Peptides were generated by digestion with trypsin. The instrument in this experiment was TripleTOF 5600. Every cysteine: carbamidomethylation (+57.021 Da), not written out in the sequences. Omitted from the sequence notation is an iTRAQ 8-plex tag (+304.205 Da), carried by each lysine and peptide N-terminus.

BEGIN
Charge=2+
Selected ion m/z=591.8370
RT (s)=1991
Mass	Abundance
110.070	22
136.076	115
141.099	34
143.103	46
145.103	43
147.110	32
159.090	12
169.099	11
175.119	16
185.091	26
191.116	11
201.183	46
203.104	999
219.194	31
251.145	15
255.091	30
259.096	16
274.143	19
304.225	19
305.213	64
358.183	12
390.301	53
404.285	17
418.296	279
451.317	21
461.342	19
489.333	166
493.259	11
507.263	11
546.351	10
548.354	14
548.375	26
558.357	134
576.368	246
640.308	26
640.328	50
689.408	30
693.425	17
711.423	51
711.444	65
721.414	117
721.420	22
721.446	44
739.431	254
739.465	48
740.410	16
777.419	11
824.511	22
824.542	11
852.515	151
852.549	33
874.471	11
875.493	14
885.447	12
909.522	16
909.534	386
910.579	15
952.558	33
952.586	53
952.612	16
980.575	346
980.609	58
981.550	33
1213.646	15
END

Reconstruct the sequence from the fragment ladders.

The neutral mass is 1181.659 Da for the 2+ precursor at m/z 591.8370.

b series, reading in from the N-terminus, initial value a proton (1.007):
b1 418.296: +417.289 = L/I with the terminal +304.21
b2 489.333: +71.037 = A
b3 576.368: +87.035 = S
b4 739.431: +163.063 = Y
b5 852.515: +113.084 = L/I
b6 909.534: +57.019 = G
b7 980.575: +71.041 = A
Spacing between the final b ion and MH+ minus water: 184.08 = a gap (could be P + S, in either order)

From these steps alone: LASYLGA[gap 184.08]. L = Leu or Ile.

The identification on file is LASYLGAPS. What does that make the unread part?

184.08 Da is PS, whose residues add up to 184.085.
Calculated mass 1181.660 Da; observed 1181.659 Da.

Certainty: 0.99
Fragment annotation: 203.104: y2, 274.143: y3, 418.296: b1, 489.333: b2, 576.368: b3, 739.431: b4, 852.515: b5, 909.534: b6, 980.575: b7, 185.091: y2-H2O, 558.357: b3-H2O, 721.420: b4-H2O, 390.301: a1, 461.342: a2, 548.375: a3, 169.099: AP internal, 136.076: imm Y, 305.213: cleaved tag